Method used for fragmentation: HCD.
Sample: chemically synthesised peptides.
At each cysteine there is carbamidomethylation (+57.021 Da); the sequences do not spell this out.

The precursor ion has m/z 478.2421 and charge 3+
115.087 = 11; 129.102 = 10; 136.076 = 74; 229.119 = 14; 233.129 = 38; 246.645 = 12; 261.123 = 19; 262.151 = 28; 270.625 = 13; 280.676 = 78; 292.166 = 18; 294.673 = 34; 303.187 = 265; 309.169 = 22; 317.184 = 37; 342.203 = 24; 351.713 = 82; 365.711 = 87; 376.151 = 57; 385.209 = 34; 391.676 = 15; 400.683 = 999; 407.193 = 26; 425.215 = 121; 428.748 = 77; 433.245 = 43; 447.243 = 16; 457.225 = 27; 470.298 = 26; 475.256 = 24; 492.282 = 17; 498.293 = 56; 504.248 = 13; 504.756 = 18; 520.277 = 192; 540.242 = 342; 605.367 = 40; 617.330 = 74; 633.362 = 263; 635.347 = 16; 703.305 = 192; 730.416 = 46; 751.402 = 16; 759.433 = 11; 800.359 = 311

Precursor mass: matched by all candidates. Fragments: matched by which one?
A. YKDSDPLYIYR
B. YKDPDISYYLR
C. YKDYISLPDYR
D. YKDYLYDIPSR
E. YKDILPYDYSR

The answer is E. Ion types: b and y; matched: 2 for A, 3 for B, 2 for C, 3 for D and 17 for E.

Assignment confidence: high, 99%
Labelled peaks:
136.076,immonium Y
229.119,int(DI)
233.129,int(PY-CO)
261.123,int(PY)
262.151,y(2)+
270.625,y(4)++
292.166,b(2)+
317.184,b(5)++
342.203,int(DIL)
365.711,b(6)++
376.151,int(PYD)
391.676,y(6)-H2O++
400.683,y(6)++
407.193,b(3)+
425.215,y(3)+
447.243,b(7)++
457.225,y(7)++
470.298,int(KDIL)
492.282,a(4)+
504.756,b(8)++
520.277,b(4)+
540.242,y(4)+
605.367,a(5)+
633.362,b(5)+
703.305,y(5)+
730.416,b(6)+
800.359,y(6)+